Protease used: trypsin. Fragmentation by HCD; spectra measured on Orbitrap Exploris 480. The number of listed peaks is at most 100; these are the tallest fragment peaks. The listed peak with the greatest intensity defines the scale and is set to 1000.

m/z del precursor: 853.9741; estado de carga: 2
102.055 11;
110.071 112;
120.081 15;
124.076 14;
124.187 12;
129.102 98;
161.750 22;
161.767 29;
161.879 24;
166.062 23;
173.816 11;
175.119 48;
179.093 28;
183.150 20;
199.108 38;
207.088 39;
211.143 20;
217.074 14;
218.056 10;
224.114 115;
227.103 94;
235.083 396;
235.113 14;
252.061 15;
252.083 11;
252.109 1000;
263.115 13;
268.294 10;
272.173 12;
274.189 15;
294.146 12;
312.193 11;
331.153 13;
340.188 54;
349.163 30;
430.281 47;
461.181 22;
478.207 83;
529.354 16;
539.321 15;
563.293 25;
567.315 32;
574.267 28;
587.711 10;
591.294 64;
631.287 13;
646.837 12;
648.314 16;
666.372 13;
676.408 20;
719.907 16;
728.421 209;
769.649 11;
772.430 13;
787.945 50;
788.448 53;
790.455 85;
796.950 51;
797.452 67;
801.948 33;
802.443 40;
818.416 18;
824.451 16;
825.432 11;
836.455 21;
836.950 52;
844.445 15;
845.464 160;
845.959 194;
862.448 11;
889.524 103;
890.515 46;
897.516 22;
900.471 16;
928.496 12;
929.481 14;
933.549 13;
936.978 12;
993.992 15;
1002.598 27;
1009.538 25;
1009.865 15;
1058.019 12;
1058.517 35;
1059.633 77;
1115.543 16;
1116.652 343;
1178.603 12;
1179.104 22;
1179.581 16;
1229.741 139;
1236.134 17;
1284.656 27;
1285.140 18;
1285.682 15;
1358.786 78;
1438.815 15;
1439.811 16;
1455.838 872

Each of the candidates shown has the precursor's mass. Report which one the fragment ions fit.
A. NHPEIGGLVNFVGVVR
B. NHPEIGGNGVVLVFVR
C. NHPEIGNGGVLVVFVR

A. Compare the matched b and y ions: 22 for A, 15 for B and 14 for C.

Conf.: high
Interpreted peaks:
- b2, 252.109
- y14, 1455.838
- b2-NH3, 235.083
- y11, 1116.652
- y14++, 728.421
- p-NH3++ M+1, 845.959
- p-NH3++, 845.464
- y12, 1229.741
- a2, 224.114
- imm. H, 110.071
- y8, 889.524
- int(PE), 227.103
- y7, 790.455
- b4, 478.207
- y13, 1358.786
- y10, 1059.633
- y15++ M+1, 797.452
- b5, 591.294
- int(PEI), 340.188
- y15-NH3++, 788.448
- y15++, 796.950
- y15-H2O++, 787.945
- y1, 175.119
- y4, 430.281
- int(PE-CO), 199.108
- int(PEIGGL), 567.315
- b3, 349.163
- b5-NH3, 574.267
- y9, 1002.598
- a5, 563.293
- b4-NH3, 461.181
- y6, 676.408
- b8, 818.416
- y5, 529.354
- y14-NH3++, 719.907
- b6, 648.314
- y14-NH3 M+1, 1439.811
- b9-NH3, 900.471
- imm. F, 120.081
- y2, 274.189
- y14-NH3, 1438.815
- b3-H2O, 331.153
- b6-NH3, 631.287
- b11, 1178.603
- imm. E, 102.055